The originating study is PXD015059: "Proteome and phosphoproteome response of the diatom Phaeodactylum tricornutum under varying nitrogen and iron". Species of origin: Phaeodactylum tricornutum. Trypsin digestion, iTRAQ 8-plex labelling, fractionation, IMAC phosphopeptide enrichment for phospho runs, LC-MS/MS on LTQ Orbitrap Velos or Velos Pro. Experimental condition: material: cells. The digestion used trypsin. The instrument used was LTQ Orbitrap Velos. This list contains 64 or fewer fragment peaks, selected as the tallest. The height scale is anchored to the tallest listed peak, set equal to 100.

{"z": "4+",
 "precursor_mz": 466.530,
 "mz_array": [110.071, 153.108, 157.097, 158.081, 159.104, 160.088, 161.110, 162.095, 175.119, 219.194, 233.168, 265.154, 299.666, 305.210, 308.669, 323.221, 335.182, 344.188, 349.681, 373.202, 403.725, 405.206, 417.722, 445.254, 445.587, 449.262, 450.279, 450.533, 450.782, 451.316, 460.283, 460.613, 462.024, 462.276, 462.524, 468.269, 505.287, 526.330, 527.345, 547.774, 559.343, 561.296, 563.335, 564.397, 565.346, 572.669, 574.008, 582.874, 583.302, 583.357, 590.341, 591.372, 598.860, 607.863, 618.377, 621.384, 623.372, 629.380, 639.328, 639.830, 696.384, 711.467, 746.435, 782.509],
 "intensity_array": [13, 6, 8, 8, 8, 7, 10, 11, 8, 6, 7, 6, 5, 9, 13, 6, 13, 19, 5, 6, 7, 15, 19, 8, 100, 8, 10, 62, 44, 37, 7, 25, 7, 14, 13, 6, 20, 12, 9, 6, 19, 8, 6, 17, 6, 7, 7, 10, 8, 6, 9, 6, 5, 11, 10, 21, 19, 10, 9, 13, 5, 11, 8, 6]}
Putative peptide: [iTRAQ8plex]-EAIQHM[Oxidation]IIRK[iTRAQ8plex] [90%]
Modified residues: an iTRAQ 8-plex tag on the N-terminus, oxidation on M6 and an iTRAQ 8-plex tag on K10
Elemental formula: C68[13C]14H143N23[15N]2O21S
Calculated mass: 1862.1021 Da
Backbone bonds with an ion: 4 of 9
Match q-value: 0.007
Protein's organism: Phaeodactylum tricornutum
Precursor neutral mass: 1862.091 Da
Residues whose order the peaks leave open: E1-A2, H5-R9
Ion assignments: 450.53 [precursor-CH4SO(4+)] | 450.78 [precursor-CH4SO(4+) 13C] | 451.32 [y1] | 505.29 [b2] | 559.34 [y6(2+)] | 623.37 [y7(2+)] | 462.28 [precursor-NH3(4+)] | 462.52 [precursor-NH3(4+) 13C] | 110.07 [Imm-H] | 618.38 [b3] | 527.35 [y6-CH4SO(2+)] | 305.21 [cleaved tag] | 746.44 [b4] | 462.02 [precursor-H2O(4+)] | 591.37 [y7-CH4SO(2+)]